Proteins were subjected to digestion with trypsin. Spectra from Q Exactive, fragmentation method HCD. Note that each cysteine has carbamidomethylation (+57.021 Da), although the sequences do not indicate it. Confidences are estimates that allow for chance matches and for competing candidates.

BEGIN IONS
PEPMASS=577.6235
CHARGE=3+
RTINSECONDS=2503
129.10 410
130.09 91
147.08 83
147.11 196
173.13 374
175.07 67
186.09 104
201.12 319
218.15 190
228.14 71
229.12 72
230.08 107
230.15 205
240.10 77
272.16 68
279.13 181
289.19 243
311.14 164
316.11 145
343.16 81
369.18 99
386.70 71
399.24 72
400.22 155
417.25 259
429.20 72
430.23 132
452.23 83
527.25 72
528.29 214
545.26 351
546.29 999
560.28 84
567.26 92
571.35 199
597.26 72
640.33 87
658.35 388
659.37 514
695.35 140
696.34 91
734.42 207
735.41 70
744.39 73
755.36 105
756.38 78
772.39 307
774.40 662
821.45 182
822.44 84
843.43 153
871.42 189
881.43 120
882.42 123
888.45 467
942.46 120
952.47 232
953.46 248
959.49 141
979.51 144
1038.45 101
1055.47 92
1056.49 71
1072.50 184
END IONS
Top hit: TKAEDLNANDIEQAAK, 0.99
PTMs: none; Chemical formula: C71H119N21O29; Monoisotopic mass: 1729.8483 Da; Bond coverage: 13 of 15; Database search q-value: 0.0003; Observed mass: 1729.849 Da
Peak assignments: [(129.10, "y1-18"), (130.09, "y1-17"), (147.11, "y1"), (186.09, "int NA"), (201.12, "y2-17"), (218.15, "y2"), (228.14, "int LN"), (229.12, "int DL"), (230.08, "int ND"), (230.15, "b2"), (272.16, "y3-17"), (289.19, "y3"), (316.11, "int AED"), (343.16, "int DLN"), (386.70, "b7(2+)"), (399.24, "y4-18"), (400.22, "y4-17"), (417.25, "y4"), (429.20, "int AEDL"), (430.23, "b4"), (527.25, "b5-18"), (528.29, "y5-18"), (545.26, "b5"), (546.29, "y5"), (640.33, "b6-18"), (658.35, "b6"), (659.37, "y6"), (755.36, "b7-17"), (772.39, "b7"), (774.40, "y7"), (843.43, "b8"), (871.42, "y8-17"), (888.45, "y8"), (942.46, "y9-17"), (959.49, "y9"), (1055.47, "b10-17"), (1072.50, "b10")]